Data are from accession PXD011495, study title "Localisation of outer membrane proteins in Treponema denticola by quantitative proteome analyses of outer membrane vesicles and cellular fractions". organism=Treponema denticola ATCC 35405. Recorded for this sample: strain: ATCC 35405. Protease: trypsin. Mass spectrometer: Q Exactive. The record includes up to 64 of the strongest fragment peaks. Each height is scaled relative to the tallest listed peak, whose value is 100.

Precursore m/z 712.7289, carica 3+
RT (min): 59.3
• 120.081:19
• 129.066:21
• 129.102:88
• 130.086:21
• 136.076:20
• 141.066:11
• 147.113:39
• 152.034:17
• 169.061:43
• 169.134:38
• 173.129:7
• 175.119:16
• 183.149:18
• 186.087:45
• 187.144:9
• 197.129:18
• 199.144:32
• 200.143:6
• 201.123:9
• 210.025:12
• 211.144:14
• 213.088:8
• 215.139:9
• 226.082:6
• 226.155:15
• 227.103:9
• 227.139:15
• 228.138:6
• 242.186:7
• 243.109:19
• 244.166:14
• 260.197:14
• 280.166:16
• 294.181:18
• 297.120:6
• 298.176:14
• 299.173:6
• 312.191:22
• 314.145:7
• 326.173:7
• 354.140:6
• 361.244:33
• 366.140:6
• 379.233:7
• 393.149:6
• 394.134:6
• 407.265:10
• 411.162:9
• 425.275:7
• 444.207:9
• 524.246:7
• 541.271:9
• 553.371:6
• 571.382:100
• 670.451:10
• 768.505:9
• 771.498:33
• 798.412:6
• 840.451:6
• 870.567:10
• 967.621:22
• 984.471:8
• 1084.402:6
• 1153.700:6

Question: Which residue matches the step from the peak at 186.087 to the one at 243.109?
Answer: With a residue mass of 57.021, glycine (G) matches the gap of 57.022.

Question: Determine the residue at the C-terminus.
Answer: Residue: lysine (K).

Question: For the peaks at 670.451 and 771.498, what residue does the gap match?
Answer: Subtraction gives 101.047, which matches the residue mass of threonine (T) (101.048).

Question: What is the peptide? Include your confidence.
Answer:
1. GQGGQANLKEGEPVTVPITLK: 99%

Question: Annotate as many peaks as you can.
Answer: {"147.113": "y1", "260.197": "y2", "361.244": "y3", "571.382": "y5", "670.451": "y6", "771.498": "y7", "870.567": "y8", "967.621": "y9", "186.087": "b2", "243.109": "b3", "129.102": "y1-18", "130.086": "y1-17", "242.186": "y2-18", "553.371": "y5-18", "169.061": "b2-17", "226.082": "b3-17", "411.162": "b5-17", "280.166": "int PVT-18", "294.181": "int PIT-18", "298.176": "int PVT", "299.173": "int ANL", "312.191": "int PIT", "314.145": "int QAN", "326.173": "int EPV", "425.275": "int PITL", "444.207": "int KEGE"}

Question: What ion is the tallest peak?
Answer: m/z 571.382 is due to y5, that is, the last 5 residues (PITLK), charge 1+.